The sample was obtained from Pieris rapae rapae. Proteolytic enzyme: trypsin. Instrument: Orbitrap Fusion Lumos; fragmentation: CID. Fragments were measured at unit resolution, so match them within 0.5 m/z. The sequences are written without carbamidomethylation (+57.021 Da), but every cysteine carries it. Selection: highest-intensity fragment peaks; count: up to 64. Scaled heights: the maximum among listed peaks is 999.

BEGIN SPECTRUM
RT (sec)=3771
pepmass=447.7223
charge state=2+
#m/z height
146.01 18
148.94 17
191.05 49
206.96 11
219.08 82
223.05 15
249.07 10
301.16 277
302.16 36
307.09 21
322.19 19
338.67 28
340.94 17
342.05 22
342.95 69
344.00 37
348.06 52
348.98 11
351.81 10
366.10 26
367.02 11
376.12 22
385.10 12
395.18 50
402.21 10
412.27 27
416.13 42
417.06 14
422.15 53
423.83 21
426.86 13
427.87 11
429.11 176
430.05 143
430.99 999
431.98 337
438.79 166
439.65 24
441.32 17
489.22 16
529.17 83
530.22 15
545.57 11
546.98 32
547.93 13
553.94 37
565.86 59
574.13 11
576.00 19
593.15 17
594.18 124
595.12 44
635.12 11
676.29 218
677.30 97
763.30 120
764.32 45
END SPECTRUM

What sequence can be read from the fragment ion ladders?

A neutral mass of 893.430 Da follows from the precursor at m/z 447.7223 with charge 2+.

The y ions, taken from the C-terminus, build up from water plus a proton (19.018):
y? 301.16: +282.14 = a gap (residues unknown)
y? 416.13: +114.97 = D
y? 529.17: +113.04 = L/I
y? 676.29: +147.12 = F
y? 763.30: +87.01 = S
The gap from the last y ion to the whole peptide (MH+) is 131.14, which corresponds to M

Beginning at a proton (1.007), read the b ions from the N-terminus:
b2 219.08: +218.07 = a gap, perhaps A + F, or A + M(+15.99), or M + S
b3 366.10: +147.02 = F
b5 594.18: +228.08 = a gap, perhaps D + L/I, or E + V, or M + P, or N + N
Remaining mass between the last b ion and MH+ - H2O: 282.25 = a gap (residues unknown)

Result: MSFLD[gap 282.14], incomplete where a mass is shown. L is written for L/I.

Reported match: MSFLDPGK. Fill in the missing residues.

PGK weighs 282.169, for the gap of 282.14.
Total: 893.432 Da calculated, 893.430 Da from the precursor.

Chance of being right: 99%
Annotated peaks:
301.16  y3
416.13  y4
529.17  y5
676.29  y6
338.67  y6^2
763.30  y7
219.08  b2
366.10  b3
594.18  b5
348.06  b3-H2O
191.05  a2
438.79  prec-H2O^2
417.06  y4 M+1
530.22  y5 M+1
595.12  b5 M+1
677.30  y6 M+1
764.32  y7 M+1